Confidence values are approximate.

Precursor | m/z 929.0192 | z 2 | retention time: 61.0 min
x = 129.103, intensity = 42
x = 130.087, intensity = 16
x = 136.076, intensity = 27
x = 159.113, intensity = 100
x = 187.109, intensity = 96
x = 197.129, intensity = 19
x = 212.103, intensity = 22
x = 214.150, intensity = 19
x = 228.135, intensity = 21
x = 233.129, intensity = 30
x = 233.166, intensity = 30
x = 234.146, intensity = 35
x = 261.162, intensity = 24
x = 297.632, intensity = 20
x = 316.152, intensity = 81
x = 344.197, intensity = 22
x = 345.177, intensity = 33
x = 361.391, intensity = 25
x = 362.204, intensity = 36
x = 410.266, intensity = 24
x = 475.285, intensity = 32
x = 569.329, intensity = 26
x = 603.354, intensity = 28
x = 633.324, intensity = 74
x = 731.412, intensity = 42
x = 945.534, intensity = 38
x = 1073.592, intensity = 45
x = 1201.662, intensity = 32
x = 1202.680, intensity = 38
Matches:
1) SVELNLQQTLQQLQSK (99%)
PTMs: none
Chemical formula: C79H137N23O28
Error: +12.7 ppm
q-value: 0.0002
Source protein: Zipper-like domain-containing protein (zipA, Q54L07)
Location: 518-533
Order taken from the database: S1-V2, L4-L6, T9-L10, S15-K16
Identified fragments:
- 129.103: y1-H2O
- 130.087: y1-NH3
- 159.113: a2
- 187.109: b2
- 228.135: int. LN
- 234.146: y2
- 316.152: b3
- 344.197: y3-H2O
- 345.177: y3-NH3
- 362.204: y3
- 475.285: y4
- 603.354: y5
- 731.412: y6
- 945.534: y8
- 1073.592: y9
- 1201.662: y10

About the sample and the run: The material is from Dictyostelium discoideum. The study identifies the PripA-TbcrA complex acting as a Rab GAP cascade during macropinosome maturation in Dictyostelium. Proteins bound to PripA-GFP were pulled down with anti-GFP beads, separated by SDS-PAGE, and each lane was cut into three slices for LC-MS/MS. The proteins underwent trypsin digestion. The peptide ions were fragmented by HCD; the mass spectrometer was Q Exactive.